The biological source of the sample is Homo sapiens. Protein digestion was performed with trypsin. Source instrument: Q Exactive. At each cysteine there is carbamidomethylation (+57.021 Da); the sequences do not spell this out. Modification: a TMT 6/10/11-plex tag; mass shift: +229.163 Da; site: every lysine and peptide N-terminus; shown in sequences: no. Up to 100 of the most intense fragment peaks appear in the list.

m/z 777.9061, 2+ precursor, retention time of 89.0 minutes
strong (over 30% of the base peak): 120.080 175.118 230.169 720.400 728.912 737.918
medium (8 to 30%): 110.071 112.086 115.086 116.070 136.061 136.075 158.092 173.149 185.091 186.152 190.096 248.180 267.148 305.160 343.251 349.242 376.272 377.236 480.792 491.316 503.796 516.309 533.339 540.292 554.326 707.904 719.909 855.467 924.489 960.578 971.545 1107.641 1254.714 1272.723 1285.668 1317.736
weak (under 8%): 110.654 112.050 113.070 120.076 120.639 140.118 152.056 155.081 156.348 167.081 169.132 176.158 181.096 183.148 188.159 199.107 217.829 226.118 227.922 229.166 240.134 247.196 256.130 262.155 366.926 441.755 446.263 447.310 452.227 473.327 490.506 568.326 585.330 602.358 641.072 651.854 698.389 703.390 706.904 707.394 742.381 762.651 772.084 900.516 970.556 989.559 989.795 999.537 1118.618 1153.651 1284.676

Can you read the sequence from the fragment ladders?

The precursor ion (m/z 777.9061, charge 2+) has a neutral mass of 1553.798 Da.

Here is the y series, read from the C-terminus and starting from water plus a proton (19.018):
y1 175.118: +156.100 = R
y? 540.292: +365.174 = residues left unassigned
y? 742.381: +202.089 = perhaps A + M, or T + T (order unknown)
y? 855.467: +113.086 = L/I
Between the last y ion and the whole peptide (MH+): 699.34 = residues left unassigned

Reading the b ions from the N-terminus, with a proton (1.007) as the start:
b1 377.236: +376.229 = F with the terminal +229.16
b2 533.339: +156.103 = R

b 533.339 plus y 855.467 differs from the neutral mass plus two protons by 167.01 = S(+79.97)

Result: FRS(+79.97)L<202.089><365.174>R, incomplete where a mass is shown. Mass does not tell L from I, so L stands for either.

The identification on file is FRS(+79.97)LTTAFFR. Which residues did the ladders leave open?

202.089: TT, 202.095 by calculation
365.174: AFF, 365.174 by calculation
Its calculated mass is 1553.796 Da, and the precursor gives 1553.798.

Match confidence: 98%
Fragment annotation:
112.086: R-NH3 immonium
120.080: F immonium
158.092: y1-NH3
175.118: y1
230.169: whole tag
305.160: y2-NH3
349.242: a1
377.236: b1
452.227: y3-NH3
516.309: b2-NH3
533.339: b2
540.292: y4
568.326: b8-H3PO4++
602.358: b3-H3PO4
728.912: parent-H3PO4++
742.381: y6
855.467: y7
924.489: y8-H3PO4